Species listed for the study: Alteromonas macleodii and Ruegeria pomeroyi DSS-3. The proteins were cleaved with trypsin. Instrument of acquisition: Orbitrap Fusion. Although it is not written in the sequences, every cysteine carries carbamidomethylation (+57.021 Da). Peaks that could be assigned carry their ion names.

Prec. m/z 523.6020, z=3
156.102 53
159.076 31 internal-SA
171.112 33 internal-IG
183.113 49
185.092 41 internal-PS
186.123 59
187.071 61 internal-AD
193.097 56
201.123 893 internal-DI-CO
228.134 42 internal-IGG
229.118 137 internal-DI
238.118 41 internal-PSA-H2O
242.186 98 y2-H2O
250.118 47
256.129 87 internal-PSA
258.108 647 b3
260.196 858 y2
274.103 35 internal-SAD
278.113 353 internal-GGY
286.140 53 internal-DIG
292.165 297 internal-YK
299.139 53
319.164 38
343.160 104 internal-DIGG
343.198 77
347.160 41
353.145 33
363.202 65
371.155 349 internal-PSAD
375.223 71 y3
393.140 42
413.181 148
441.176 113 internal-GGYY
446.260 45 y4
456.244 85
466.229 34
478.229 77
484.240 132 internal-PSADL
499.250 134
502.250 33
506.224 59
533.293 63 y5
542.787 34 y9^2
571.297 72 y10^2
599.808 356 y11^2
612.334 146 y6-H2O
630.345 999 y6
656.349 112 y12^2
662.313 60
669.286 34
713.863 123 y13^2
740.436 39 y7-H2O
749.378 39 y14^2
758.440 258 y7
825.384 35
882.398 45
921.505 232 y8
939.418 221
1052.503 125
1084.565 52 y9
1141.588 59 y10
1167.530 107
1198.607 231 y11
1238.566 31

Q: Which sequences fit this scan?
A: AADIGGYYKPSADLK
Conf.: 99%

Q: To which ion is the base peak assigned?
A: m/z 630.345 is labelled y6, which refers to the last 6 residues (PSADLK), charge 1+.

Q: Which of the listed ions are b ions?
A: b3.

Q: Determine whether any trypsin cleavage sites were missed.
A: The peptide contains none.